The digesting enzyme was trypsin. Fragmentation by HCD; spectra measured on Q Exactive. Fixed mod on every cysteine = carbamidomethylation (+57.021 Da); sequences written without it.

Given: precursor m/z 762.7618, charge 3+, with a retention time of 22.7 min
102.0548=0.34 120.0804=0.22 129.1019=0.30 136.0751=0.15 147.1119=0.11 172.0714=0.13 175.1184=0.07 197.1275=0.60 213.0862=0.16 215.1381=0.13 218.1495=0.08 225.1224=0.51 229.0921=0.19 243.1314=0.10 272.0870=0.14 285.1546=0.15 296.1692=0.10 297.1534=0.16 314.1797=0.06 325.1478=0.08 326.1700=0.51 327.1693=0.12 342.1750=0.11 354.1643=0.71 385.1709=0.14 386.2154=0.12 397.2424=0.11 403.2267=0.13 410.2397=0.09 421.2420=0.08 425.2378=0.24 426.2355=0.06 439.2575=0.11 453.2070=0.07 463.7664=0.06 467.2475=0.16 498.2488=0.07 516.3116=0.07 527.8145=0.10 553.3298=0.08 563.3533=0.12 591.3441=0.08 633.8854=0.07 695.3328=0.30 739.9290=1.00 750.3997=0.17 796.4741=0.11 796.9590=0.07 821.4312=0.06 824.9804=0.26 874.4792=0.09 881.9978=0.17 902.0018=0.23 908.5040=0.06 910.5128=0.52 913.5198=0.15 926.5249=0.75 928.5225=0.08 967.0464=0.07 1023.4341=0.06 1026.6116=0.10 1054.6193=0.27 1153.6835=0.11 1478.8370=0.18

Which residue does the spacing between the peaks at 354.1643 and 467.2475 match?
The gap amounts to 113.0832; the matching residue is leucine or isoleucine (L/I) at residue mass 113.0841.

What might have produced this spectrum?
1. [Gln->pyro-Glu]-QIELGNGLPDLVKPAEIINAAK - secure, 99%

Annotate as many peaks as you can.
102.0548 is immonium E, 129.1019 is y1-H2O, 147.1119 is y1, 172.0714 is internal-GN, 197.1275 is a2, 213.0862 is internal-PD, 215.1381 is internal-IE-CO, 218.1495 is y2, 225.1224 is b2, 229.0921 is internal-GNG, 243.1314 is internal-IE, 285.1546 is internal-LGN, 326.1700 is a3, 342.1750 is internal-LGNG, 354.1643 is b3, 403.2267 is y4, 425.2378 is internal-PDLV, 426.2355 is internal-KPAE, 463.7664 is y9²⁺, 467.2475 is b4, 516.3116 is y5, 527.8145 is y10²⁺, 553.3298 is internal-PDLVK, 633.8854 is y12²⁺, 695.3328 is b7, 739.9290 is y14²⁺, 796.4741 is y15²⁺, 824.9804 is y16²⁺, 881.9978 is y17²⁺, 902.0018 is y18-NH3²⁺, 910.5128 is y18²⁺, 926.5249 is y9, 967.0464 is y19²⁺, 1054.6193 is y10, 1153.6835 is y11, 1478.8370 is y14

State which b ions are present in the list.
b2, b3, b4 and b7.

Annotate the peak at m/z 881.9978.
The ion y17²⁺ gives the peak at m/z 881.9978; it corresponds to the last 17 residues (NGLPDLVKPAEIINAAK), charge 2+.

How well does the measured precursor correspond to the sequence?
Compared with the calculated m/z (762.7616), the error amounts to +0.2 ppm.

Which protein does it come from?
Probable cycloartenol-C-24-methyltransferase 1 (smt1, Q54I98, Dictyostelium discoideum), residues 236 to 257.